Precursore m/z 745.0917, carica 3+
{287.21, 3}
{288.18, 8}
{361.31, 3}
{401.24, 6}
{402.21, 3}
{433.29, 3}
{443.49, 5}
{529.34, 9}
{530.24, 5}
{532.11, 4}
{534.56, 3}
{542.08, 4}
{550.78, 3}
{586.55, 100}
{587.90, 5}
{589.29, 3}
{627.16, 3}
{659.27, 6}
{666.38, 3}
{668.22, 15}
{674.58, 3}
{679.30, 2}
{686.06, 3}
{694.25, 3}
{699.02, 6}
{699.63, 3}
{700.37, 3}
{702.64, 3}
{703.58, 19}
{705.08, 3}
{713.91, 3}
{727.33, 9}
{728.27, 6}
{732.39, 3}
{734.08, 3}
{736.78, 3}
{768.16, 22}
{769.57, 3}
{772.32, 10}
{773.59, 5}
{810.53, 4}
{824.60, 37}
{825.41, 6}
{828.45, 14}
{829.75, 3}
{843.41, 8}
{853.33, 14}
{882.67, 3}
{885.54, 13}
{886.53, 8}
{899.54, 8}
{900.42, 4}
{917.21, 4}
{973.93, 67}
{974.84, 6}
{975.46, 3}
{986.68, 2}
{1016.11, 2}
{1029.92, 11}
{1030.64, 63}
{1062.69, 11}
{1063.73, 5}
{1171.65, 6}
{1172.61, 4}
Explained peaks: 288.18 [y2 +IR], 401.24 [y3 +L], 529.34 [y4 +Q], 828.45 [y7 +ELG], 899.54 [y8 +A], 1062.69 [y9 +Y], 361.31 [b1 +(+229.16)-M], 659.27 [b4 +NAL], 772.32 [b5 +L], 885.54 [b6 +I], 986.68 [b7 +T], 1171.65 [b9 +NA], 586.55 [b9^2], 668.22 [b10^2 +Y], 703.58 [b11^2 +A], 768.16 [b12^2 +E], 824.60 [b13^2 +L], 853.33 [b14^2 +G], 973.93 [b16^2 +QL], 1029.92 [b17^2 +I], 810.53 [y7-H2O], 886.53 [b6 iso1], 900.42 [y8 iso1], 1063.73 [y9 iso1], 1172.61 [b9 iso1]
Rank 1: (+229.16)-MNALLITNAYAELGQLIR (0.99)
Modifications: a TMT 6/10/11-plex tag on the N-terminus
Theoretical neutral mass: 2232.2503 Da
Matched intensity: 66%
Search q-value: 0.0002
Protein match: Vacuolar protein sorting-associated protein 13a (PAPYR_9288, A0ABQ8UEC9)
Protein's organism: Paratrimastix pyriformis
Observed mass: 2232.253 Da
Order not fixed by the main ion series: N2-L4, N8-A9

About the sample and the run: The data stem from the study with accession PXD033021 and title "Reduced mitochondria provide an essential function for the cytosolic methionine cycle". The sample originates from Paratrimastix pyriformis. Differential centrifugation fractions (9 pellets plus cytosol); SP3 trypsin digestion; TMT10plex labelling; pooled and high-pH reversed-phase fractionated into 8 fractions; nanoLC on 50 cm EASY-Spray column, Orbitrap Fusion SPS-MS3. Sample details: material: cells; tmt channels: differential centrifugation subcellular fractions (LOPIT). Peptides were produced with trypsin as the protease. Setup: Orbitrap Fusion, CID. Fragment m/z values are accurate only to about 0.5.